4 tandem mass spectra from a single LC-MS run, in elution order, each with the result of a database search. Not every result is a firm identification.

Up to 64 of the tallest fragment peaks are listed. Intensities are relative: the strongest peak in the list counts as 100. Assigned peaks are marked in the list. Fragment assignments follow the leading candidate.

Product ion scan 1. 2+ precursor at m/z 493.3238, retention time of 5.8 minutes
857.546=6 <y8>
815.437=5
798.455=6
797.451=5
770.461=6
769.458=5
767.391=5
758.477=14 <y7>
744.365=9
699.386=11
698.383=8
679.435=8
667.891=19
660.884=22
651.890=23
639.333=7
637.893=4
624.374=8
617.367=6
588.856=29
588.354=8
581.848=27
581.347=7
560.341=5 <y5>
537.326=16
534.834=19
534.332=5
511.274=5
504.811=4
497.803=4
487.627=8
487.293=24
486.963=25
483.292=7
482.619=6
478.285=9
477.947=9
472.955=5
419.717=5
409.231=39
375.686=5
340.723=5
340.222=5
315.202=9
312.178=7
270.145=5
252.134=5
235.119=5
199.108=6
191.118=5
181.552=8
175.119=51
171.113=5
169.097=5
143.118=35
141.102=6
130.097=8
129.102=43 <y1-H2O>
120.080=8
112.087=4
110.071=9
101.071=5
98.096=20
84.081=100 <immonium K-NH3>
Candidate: KVVVSPTKK - tentative

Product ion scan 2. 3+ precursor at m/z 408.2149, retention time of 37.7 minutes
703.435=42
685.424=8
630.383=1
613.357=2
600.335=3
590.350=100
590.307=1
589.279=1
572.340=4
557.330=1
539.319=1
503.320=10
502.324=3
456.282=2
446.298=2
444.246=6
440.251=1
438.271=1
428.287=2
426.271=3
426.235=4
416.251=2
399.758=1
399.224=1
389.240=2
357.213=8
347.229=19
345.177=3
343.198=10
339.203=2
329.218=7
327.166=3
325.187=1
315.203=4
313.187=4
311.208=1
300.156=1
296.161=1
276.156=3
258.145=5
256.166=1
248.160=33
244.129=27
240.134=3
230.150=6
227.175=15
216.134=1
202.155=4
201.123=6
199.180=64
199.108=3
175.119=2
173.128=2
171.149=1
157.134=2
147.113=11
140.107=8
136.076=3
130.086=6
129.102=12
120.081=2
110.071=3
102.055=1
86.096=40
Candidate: none found
Several fragments fit a peptide of similar m/z: ILSGVVTK/2 at m/z 408.76, with 147.113 y1 | 227.175 b2 | 248.160 y2 | 347.229 y3 | 446.298 y4 | 503.320 y5 | 590.350 y6 | 703.435 y7

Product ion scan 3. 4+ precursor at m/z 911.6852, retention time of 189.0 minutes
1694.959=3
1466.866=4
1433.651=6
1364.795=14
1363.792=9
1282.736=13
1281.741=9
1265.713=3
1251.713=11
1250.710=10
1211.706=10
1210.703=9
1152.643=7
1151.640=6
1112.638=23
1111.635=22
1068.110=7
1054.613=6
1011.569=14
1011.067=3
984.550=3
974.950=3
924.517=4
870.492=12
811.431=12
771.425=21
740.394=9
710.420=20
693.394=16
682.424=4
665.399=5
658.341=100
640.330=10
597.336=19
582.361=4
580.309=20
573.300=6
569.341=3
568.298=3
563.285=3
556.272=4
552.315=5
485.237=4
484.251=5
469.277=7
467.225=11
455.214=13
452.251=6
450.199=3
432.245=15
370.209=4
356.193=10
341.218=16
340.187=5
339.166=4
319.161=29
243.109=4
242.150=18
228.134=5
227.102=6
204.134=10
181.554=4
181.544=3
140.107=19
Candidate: unassigned

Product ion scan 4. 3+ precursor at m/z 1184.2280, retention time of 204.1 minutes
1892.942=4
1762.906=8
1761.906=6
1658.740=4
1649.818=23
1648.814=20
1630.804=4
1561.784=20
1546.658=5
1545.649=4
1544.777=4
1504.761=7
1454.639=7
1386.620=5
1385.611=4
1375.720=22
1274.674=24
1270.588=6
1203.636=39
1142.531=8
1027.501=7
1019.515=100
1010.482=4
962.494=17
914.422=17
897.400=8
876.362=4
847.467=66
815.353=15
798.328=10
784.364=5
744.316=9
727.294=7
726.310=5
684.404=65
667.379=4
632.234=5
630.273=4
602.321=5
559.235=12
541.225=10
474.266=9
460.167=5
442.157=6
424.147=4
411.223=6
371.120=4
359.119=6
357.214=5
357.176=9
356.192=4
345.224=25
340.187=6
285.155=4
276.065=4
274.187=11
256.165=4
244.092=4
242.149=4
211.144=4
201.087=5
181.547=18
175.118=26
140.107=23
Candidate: unidentified

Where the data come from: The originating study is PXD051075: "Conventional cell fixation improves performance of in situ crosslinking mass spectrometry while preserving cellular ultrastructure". The study covers Escherichia coli and Homo sapiens. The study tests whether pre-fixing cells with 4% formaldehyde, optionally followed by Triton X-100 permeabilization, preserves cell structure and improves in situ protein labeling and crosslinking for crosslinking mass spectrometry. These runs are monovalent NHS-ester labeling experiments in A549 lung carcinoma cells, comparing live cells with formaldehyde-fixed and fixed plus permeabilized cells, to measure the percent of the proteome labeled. Experimental condition: strain: A549; material: cells; treatment: no fixation; dose: 1 mM labeling reagent; time: 30 min labeling; medium: Ham's F-12K with 10% FBS. Digest: trypsin. Peptides were fragmented with HCD and the spectra were recorded on Orbitrap Eclipse.